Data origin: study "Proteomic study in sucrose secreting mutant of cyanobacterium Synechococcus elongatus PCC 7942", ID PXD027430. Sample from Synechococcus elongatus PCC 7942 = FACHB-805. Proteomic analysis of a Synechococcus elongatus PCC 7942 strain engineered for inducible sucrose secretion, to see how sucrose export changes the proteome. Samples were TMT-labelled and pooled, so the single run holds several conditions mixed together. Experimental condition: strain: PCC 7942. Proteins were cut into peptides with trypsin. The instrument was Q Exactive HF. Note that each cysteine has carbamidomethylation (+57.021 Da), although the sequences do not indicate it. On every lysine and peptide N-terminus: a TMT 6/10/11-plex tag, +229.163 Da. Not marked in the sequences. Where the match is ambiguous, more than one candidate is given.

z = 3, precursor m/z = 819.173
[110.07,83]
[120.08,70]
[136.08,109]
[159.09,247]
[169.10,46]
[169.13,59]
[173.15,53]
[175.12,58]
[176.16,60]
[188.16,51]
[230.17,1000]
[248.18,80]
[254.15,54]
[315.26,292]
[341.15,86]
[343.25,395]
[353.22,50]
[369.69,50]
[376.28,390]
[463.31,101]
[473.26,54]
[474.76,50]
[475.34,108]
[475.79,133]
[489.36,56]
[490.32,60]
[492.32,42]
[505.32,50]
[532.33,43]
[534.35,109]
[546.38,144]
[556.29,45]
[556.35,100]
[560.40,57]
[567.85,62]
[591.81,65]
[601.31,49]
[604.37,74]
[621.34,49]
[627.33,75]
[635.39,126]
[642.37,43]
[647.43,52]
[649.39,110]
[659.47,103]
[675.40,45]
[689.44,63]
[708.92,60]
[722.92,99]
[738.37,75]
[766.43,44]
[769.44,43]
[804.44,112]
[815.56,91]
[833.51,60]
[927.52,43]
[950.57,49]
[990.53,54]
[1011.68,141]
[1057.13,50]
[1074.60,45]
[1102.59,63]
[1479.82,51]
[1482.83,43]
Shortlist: {"IPGKEQWFPVGVIAVK": "almost certain"}
Formula: C110[13C]12H194N23[15N]3O26 | Intensity explained: 55% | Bond coverage: 10 of 15 | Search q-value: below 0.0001 | From protein: Uncharacterized protein (Synpcc7942_1364, Q31NH5) | Location: 46-61
Interpreted peaks: y1 = 376.28, y2 = 475.34, y3 = 546.38, y4 = 659.47, y6 = 815.56, y8 = 1011.68, y15(2+) = 1057.13, b1 = 343.25, b5(2+) = 492.32, b6(2+) = 556.35, b7(2+) = 649.39, b8(2+) = 722.92, a1 = 315.26, int PVG = 254.15, int PVGV = 353.22, int PGKEQ = 769.44, imm(F) = 120.08, imm(W) = 159.09, tag ion = 230.17
Likely also present: LFNAEWLASK, charge 2, m/z 818.98; its peaks: y2 = 463.31, b2 = 490.32, y3 = 534.35, b3 = 604.37, y4 = 647.43, b4 = 675.40, b5 = 804.44, y5 = 833.51, b6 = 990.53